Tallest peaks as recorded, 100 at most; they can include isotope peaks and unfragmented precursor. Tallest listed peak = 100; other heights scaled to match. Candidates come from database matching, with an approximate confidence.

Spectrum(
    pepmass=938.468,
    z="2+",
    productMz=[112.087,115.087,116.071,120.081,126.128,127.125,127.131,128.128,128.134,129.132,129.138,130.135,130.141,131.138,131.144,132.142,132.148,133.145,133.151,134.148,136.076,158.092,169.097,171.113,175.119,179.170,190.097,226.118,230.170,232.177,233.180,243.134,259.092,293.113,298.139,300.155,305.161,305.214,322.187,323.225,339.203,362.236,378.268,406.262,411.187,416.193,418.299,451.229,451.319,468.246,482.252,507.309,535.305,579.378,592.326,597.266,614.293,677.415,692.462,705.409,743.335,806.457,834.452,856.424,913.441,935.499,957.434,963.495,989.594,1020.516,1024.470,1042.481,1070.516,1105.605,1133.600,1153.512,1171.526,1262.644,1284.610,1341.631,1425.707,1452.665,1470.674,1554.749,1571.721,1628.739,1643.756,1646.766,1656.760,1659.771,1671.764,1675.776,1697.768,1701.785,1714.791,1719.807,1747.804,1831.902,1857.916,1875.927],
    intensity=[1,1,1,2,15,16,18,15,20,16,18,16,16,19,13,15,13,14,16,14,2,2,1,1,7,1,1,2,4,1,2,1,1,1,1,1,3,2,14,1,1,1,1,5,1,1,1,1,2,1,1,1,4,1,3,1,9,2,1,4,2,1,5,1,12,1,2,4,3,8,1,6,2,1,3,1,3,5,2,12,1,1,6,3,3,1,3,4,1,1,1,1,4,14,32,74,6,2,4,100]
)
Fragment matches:
imm R-NH3 112.087
imm F 120.081
reporter ion 126.128
reporter ion 127.125
reporter ion 127.131
reporter ion 128.128
reporter ion 128.134
reporter ion 129.132
reporter ion 129.138
reporter ion 130.135
reporter ion 130.141
reporter ion 131.138
reporter ion 131.144
reporter ion 132.142
reporter ion 132.148
reporter ion 133.145
reporter ion 133.151
reporter ion 134.148
imm Y 136.076
y1-NH3 158.092
y1 175.119
internal EGL 300.155
y2-NH3 305.161
whole tag 305.214
y2 322.187
a1 378.268
b1 406.262
y3 451.229
a2 507.309
b2 535.305
b3 592.326
y4-NH3 597.266
y4 614.293
a4 677.415
b4 705.409
y5 743.335
a5 806.457
b5 834.452
y6 856.424
y7 913.441
a6 935.499
b6 963.495
b7 1020.516
y8-H2O 1024.470
y8 1042.481
a8 1105.605
b8 1133.600
y9-H2O 1153.512
y9 1171.526
b9 1262.644
y10 1284.610
y11 1341.631
b10 1425.707
y12-H2O 1452.665
y12 1470.674
b11 1554.749
p 1875.927
Likeliest peptide: [TMTpro]-TEGLEEGLEYEFR
How sure: 99%
Other candidates: none in contention
Mods: a TMTpro tag on the N-terminus
Chemical formula: C77[13C]7H127N17[15N]2O29
Intensity explained: 73%
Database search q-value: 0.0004
Source protein: Titin (TTN, A0A9F5I8Y1)
Position in protein: 23859-23871
Protein's organism: Python bivittatus
Measured neutral mass: 1874.921 Da
Order not fixed by the main ion series: none

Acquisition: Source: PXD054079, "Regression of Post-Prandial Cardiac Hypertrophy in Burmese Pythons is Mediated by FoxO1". Organism(s): Python bivittatus. Sample conditions: material: heart ventricle tissue; mixed: pooled feeding timepoints (TMT multiplex). Proteins were digested with trypsin. Acquired on Q Exactive HF-X. Processing: isotope clusters collapsed and converted to charge 1; other peaks left as measured.